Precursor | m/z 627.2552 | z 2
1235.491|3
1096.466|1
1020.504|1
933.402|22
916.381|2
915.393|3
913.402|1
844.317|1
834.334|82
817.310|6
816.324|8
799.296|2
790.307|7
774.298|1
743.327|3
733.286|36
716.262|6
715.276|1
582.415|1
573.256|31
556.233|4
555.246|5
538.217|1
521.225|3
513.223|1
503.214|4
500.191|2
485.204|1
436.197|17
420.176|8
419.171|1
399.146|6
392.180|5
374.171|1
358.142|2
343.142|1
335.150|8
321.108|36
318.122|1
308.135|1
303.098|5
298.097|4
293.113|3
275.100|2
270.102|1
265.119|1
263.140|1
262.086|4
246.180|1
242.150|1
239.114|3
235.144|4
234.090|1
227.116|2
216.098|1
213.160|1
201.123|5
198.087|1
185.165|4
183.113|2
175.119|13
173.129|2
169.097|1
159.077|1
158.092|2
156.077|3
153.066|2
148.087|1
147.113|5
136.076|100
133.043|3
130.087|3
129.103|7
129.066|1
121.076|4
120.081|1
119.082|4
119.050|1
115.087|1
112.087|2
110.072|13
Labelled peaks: {"b6": 733.29, "y1": 175.12, "y2": 335.15, "y3": 521.23, "imm(C(cam))": 133.04, "y1-NH3": 158.09, "imm(R-NH3)": 112.09, "y2-NH3": 318.12, "b6-H2O": 715.28, "b2-H2O": 198.09, "b2": 216.10}
Sequence: QSWDSEWC(cam)R (prob. 90%)
Formula: C53H72N16O18S
Theoretical neutral mass: 1252.4931 Da
Matched intensity: 13%
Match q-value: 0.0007
Precursor neutral mass: 1252.496 Da

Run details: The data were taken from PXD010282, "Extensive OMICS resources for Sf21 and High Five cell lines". Organisms in this study: Spodoptera frugiperda and Trichoplusia ni. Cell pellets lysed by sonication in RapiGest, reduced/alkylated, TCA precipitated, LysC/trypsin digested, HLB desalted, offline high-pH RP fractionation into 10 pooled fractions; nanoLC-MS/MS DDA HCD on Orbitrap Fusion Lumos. Sample details: strain: Sf21; material: cells; extract: tryptic peptides, high pH reversed-phase prefractionated; method: MaxQuant Andromeda peak list, HCD FTMS. The proteins were cleaved with trypsin. Processing: isotope clusters collapsed and converted to charge 1; other peaks left as measured.